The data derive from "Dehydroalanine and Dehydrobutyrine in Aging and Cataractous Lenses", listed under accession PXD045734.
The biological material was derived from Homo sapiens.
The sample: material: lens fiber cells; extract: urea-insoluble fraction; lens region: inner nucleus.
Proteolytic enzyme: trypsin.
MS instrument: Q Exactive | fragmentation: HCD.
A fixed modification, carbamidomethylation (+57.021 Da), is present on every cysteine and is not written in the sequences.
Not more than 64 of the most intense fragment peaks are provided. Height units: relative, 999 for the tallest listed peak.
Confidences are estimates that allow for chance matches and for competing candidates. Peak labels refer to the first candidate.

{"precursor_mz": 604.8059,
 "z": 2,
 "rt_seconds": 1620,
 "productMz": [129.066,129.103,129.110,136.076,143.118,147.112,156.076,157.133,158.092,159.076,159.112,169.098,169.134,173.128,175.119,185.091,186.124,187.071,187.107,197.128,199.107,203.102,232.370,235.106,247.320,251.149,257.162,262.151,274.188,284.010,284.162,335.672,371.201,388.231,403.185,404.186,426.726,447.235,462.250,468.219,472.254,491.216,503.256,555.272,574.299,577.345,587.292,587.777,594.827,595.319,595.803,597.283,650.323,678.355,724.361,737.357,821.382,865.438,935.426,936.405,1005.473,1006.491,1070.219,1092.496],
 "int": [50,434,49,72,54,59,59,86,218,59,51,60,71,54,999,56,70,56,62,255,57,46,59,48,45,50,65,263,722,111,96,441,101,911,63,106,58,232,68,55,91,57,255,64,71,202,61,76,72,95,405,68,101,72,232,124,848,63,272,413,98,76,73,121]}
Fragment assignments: 158.092 (y1-NH3), 159.112 (a2), 169.098 (b2-H2O), 175.119 (y1), 187.107 (b2), 257.162 (y2-NH3), 274.188 (y2), 371.201 (y3-NH3), 388.231 (y3), 447.235 (y7++), 468.219 (b8++), 472.254 (b4), 503.256 (y4), 555.272 (y9++), 595.803 (precursor-H2O++), 650.323 (y5), 737.357 (y6), 821.382 (b7), 935.426 (b8), 1005.473 (y8-NH3), 1092.496 (y9-NH3)
Likeliest peptide: VSERSFDNVR - firm, 99%
PTMs: none
Elemental formula: C50H81N17O18
Precursor error: +2.2 ppm
Matched intensity: 56%
Cleavages seen: 9 of 9
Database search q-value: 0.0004
Protein: Beta-crystallin A3 (CRYBA1, P05813)
Species: Homo sapiens
Measured neutral mass: 1207.597 Da
Peptide ends: one end was not made by the enzyme
Order taken from the database: none